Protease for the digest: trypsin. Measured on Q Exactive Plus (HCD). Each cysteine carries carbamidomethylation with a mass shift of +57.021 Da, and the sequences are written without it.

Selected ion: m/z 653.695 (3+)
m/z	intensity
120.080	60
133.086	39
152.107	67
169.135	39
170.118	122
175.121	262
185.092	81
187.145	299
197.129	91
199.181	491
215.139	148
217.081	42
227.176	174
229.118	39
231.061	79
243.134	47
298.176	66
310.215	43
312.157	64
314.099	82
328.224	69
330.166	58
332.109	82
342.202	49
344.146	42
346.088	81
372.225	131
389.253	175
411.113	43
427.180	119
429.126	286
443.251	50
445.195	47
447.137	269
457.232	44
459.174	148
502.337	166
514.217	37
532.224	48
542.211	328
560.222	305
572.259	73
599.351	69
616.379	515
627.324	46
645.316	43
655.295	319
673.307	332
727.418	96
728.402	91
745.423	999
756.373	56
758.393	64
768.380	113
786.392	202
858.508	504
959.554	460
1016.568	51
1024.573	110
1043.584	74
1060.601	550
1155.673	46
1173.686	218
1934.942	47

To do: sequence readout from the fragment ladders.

A precursor at m/z 653.695 with charge 3+ means a neutral mass of 1958.063 Da.

y ions in order from the C-terminus, measured from water plus a proton (19.018):
y1 175.121: +156.103 = R
y 389.253: +214.132 = a gap that fits L/I + T (order open)
y 502.337: +113.084 = L/I
y 616.379: +114.042 = N
y 745.423: +129.044 = E
y 858.508: +113.085 = L/I
y 959.554: +101.046 = T
y 1060.601: +101.047 = T
y 1173.686: +113.085 = L/I
Whole peptide (MH+) minus the last y ion: 785.38 = an open gap

b series, N-terminal end first, starting from the mass of a proton (1.007):
b2 227.176: +226.169 = a gap consistent with L/I + L/I
b3 342.202: +115.026 = D
b4 457.232: +115.030 = D
b5 572.259: +115.027 = D
b6 673.307: +101.048 = T
b7 786.392: +113.085 = L/I

These singly charged ions give only part of the sequence: [226.169]DDDTLLTTLENL[214.132]R. L is written for L/I.

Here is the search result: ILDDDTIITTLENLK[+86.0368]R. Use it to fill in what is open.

226.169: IL, 226.168 by calculation
214.132: K[+86.0368], 214.132 by calculation
Peptide mass: 1958.057 Da (calculated).

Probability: 0.90
Labelled peaks: 175.12: y1; 187.15: TI-CO internal; 197.13: TI-H2O internal; 199.18: a2; 215.14: TI internal; 217.08: DT internal; 227.18: b2; 229.12: LD internal; 231.06: DD internal; 243.13: LE internal; 312.16: DTI-H2O internal; 314.10: DDT-H2O internal; 328.22: LK[+86.0368] internal; 330.17: DTI internal; 332.11: DDT internal; 342.20: b3; 344.15: LDD internal; 346.09: DDD internal; 372.23: y2-NH3; 389.25: y2; 443.25: DTII internal; 445.20: DDTI internal; 447.14: DDDT internal; 457.23: b4; 459.17: LDDD internal; 502.34: y3; 572.26: b5; 599.35: y4-NH3; 616.38: y4; 645.32: a6; 655.30: b6-H2O; 673.31: b6; 727.42: y5-H2O; 728.40: y5-NH3; 745.42: y5; 758.39: a7; 768.38: b7-H2O; 786.39: b7; 858.51: y6; 959.55: y7; 1043.58: y8-NH3; 1060.60: y8; 1155.67: y9-H2O; 1173.69: y9